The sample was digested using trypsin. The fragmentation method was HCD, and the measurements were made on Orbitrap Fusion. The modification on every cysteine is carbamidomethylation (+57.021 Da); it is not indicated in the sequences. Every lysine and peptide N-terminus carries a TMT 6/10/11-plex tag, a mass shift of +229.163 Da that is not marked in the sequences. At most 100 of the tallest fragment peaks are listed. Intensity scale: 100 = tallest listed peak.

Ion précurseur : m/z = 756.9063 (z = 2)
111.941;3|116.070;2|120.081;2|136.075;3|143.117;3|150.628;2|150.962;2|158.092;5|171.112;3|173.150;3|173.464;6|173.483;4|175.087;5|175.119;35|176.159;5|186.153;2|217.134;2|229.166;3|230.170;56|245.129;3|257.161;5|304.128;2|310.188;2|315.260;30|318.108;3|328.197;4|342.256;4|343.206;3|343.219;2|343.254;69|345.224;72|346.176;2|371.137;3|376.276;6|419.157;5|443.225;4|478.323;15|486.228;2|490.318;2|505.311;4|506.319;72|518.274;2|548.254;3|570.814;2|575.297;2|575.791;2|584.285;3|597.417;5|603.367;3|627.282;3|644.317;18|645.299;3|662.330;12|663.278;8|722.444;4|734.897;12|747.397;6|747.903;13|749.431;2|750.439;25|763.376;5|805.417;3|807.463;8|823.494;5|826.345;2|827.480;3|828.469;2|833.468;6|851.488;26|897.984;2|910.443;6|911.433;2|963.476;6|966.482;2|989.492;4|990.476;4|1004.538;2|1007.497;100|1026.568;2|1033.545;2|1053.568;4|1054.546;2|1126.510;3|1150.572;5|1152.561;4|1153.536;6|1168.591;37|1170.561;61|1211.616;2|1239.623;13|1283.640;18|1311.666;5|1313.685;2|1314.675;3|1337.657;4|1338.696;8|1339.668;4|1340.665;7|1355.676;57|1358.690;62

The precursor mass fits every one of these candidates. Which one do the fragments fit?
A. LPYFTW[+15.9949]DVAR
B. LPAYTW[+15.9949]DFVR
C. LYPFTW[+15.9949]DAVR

(C)

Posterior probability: 90%
What each peak is: 175.119 is y1 +R, 345.224 is y3 +AV, 662.330 is y5 +W[+15.9949]D, 763.376 is y6 +T, 910.443 is y7 +F, 1007.497 is y8 +P, 1170.561 is y9 +Y, 343.254 is b1 +L, 506.319 is b2 +Y, 603.367 is b3 +P, 750.439 is b4 +F, 851.488 is b5 +T, 1053.568 is b6 +W[+15.9949], 1168.591 is b7 +D, 1239.623 is b8 +A, 1338.696 is b9 +V, 158.092 is y1-17, 257.161 is y2-17, 328.197 is y3-17, 443.225 is y4-17, 644.317 is y5-18, 645.299 is y5-17, 989.492 is y8-18, 990.476 is y8-17, 1153.536 is y9-17, 1150.572 is b7-18, 315.260 is a1, 478.323 is a2, 722.444 is a4, 823.494 is a5, 747.903 is prec-18^2+, 143.117 is int. AV-28, 171.112 is int. AV, 217.134 is int. PF-28, 245.129 is int. PF, 304.128 is int. TW[+15.9949], 318.108 is int. W[+15.9949]D, 346.176 is int. PFT, 419.157 is int. TW[+15.9949]D, 548.254 is int. PFTW[+15.9949], 663.278 is int. PFTW[+15.9949]D, 120.081 is immonium F, 136.075 is immonium Y, 230.170 is tag ion